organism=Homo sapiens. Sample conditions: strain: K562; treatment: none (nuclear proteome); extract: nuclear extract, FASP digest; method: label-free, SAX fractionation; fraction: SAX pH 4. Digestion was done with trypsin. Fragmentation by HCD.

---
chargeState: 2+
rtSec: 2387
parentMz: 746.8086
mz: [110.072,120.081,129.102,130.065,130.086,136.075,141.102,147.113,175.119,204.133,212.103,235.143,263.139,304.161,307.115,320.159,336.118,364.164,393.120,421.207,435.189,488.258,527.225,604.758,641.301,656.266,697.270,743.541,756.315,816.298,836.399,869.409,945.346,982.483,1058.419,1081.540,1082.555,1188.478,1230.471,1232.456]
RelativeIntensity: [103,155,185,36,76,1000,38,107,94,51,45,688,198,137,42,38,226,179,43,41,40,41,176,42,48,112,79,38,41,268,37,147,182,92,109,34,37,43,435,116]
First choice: VYGDLEC[+57.0215]EYC[+57.0215]GK [99%]
Mods: carbamidomethylation on C7 and carbamidomethylation on C10
Chemical formula: C63H93N15O23S2
Precursor error: +1.1 ppm
From protein: Zinc finger protein ZFAT (ZFAT, Q9P243)
Location: 738-749
Protein's organism: Homo sapiens
Neutral mass: 1491.603 Da
Fragment assignments: 129.10 [y1-H2O]; 130.09 [y1-NH3]; 136.08 [imm Y]; 147.11 [y1]; 204.13 [y2]; 235.14 [a2]; 263.14 [b2]; 320.16 [b3]; 336.12 [internal YGD]; 364.16 [y3]; 435.19 [b4]; 527.23 [y4]; 656.27 [y5]; 697.27 [y11^2]; 816.30 [y6]; 945.35 [y7]; 1058.42 [y8]; 1230.47 [y10]